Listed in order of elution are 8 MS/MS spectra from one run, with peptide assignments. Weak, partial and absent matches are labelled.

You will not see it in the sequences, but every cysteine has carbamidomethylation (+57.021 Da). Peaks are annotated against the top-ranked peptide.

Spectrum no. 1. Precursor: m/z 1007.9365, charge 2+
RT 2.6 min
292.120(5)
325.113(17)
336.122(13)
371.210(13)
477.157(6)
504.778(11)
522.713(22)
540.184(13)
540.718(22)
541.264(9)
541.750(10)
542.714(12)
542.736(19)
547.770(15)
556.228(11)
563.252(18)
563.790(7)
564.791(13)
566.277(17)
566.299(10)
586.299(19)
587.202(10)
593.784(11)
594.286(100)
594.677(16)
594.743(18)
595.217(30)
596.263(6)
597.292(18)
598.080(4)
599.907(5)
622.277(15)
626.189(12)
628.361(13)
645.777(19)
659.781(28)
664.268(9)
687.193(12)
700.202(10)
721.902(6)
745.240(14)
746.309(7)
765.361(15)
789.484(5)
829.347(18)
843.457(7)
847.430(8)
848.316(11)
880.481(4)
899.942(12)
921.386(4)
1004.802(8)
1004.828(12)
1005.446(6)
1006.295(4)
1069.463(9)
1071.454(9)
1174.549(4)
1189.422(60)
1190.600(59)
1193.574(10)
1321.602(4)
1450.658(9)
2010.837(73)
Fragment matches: none
Leading candidate: unassigned

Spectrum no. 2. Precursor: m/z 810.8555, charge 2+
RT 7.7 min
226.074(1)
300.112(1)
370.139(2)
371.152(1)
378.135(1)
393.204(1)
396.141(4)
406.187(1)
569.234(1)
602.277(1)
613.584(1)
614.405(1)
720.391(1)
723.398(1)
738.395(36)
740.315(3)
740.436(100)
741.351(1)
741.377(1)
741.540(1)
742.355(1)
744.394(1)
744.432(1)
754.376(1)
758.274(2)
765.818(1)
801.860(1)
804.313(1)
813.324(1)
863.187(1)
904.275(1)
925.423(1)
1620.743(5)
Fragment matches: none
Leading candidate: unknown

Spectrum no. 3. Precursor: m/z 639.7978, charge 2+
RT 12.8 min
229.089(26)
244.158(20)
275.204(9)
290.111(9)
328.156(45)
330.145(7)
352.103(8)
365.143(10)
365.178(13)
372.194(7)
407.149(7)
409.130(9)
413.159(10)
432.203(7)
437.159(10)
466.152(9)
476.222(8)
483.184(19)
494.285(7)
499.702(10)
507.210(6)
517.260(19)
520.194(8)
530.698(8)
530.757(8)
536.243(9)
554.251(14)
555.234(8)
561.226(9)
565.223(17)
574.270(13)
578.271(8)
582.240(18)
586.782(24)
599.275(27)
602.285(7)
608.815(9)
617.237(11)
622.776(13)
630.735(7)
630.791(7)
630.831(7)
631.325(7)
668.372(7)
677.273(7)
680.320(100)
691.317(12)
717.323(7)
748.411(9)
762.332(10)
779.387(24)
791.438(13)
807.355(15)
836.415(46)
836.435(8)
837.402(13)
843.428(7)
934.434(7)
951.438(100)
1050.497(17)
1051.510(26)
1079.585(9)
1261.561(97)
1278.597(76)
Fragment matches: none
Leading candidate: not identified

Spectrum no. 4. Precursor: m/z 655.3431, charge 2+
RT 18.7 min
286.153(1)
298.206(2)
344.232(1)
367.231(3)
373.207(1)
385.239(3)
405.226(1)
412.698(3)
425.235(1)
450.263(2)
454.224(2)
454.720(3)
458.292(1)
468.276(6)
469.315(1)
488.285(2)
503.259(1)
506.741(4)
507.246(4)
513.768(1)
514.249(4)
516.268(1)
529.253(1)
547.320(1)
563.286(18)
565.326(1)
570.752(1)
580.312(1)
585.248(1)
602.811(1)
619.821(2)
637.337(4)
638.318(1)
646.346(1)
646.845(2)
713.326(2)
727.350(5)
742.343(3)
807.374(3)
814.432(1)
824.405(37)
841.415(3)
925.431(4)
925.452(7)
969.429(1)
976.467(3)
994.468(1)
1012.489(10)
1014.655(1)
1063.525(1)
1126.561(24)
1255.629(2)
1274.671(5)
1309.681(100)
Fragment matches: 727.350 (y5) | 824.405 (y6 +P) | 412.698 (y6^2+) | 925.452 (y7 +T) | 1012.489 (y8 +S) | 506.741 (y8^2+) | 563.286 (y9^2+ +L) | 619.821 (y10^2+ +L) | 298.206 (b3 +ALL) | 385.239 (b4 +S) | 807.374 (y6-17) | 454.224 (y7-18^2+) | 454.720 (y7-17^2+) | 994.468 (y8-18) | 367.231 (b4-18) | 468.276 (b5-18) | 565.326 (b6-18) | 646.346 (precursor-18^2+) | 646.845 (precursor-17^2+) | 1309.681 (precursor) | 507.246 (y8^2+ M+1)
Leading candidate: ALLSTPYTCKR (98%)
Precursor mass error: -11.0 ppm; Bonds covered: 6 of 10

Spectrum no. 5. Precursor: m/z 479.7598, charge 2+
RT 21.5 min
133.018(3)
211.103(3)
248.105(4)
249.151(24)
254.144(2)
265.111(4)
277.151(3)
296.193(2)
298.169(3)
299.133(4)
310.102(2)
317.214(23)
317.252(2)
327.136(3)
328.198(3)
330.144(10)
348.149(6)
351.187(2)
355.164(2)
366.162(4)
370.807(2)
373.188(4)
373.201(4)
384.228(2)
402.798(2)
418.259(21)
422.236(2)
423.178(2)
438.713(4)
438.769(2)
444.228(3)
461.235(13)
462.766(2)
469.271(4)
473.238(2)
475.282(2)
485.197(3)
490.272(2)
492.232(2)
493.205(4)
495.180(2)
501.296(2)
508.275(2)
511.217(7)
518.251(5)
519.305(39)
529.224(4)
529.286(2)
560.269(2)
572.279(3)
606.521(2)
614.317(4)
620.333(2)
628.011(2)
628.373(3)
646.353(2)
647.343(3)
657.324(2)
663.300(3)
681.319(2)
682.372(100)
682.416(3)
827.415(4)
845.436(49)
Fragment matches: 317.214 (y3 +LGK) | 418.259 (y4 +T) | 519.305 (y5 +T) | 682.372 (y6 +Y) | 845.436 (y7 +Y) | 277.151 (b2 +IY) | 501.296 (y5-18) | 827.415 (y7-18) | 249.151 (a2) | 348.149 (internal YTT-18) | 366.162 (internal YTT) | 373.201 (internal TTLG) | 529.224 (internal YYTT)
Leading candidate: IYYTTLGK (90%)
Precursor mass error: -12.6 ppm; Bonds covered: 5 of 7

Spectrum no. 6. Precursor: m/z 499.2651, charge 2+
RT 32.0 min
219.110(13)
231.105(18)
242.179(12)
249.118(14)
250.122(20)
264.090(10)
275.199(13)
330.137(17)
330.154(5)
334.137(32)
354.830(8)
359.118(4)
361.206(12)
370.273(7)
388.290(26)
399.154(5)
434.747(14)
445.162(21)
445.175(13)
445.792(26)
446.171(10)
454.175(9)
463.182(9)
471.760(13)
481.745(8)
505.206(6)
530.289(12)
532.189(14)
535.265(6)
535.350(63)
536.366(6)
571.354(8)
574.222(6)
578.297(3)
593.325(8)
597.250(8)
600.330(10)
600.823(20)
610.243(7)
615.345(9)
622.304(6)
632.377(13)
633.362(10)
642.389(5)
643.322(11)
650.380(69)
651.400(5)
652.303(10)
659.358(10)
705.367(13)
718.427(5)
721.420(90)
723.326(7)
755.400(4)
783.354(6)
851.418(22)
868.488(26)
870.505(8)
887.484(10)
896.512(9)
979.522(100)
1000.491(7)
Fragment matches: none
Leading candidate: no confident match

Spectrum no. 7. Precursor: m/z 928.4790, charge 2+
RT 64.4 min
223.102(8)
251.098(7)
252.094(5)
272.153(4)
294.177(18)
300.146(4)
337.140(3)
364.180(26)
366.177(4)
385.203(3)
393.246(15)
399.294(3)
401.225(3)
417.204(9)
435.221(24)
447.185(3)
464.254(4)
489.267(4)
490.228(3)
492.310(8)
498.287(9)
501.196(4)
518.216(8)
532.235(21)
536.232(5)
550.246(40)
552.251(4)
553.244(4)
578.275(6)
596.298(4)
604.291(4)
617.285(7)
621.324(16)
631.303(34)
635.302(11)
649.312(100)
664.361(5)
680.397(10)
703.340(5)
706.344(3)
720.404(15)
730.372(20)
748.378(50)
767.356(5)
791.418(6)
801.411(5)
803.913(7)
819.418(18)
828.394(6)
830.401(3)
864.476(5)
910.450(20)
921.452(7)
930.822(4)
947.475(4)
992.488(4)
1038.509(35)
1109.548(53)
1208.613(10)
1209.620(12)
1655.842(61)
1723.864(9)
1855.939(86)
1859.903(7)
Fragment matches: none
Leading candidate: no confident match

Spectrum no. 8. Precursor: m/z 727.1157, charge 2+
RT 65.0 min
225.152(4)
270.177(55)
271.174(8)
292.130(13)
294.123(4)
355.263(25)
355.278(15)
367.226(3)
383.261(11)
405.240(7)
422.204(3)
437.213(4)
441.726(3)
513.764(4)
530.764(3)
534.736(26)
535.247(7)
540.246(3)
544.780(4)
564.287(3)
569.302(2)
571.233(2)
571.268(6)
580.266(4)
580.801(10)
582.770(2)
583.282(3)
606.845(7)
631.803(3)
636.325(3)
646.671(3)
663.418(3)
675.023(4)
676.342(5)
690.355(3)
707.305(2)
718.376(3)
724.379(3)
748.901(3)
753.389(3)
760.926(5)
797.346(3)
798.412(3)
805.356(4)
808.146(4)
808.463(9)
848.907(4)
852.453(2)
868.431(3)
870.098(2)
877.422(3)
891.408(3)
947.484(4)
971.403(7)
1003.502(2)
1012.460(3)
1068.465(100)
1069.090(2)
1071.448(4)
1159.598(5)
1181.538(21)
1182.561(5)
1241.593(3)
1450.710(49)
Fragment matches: none
Leading candidate: none found

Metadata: Digest: trypsin.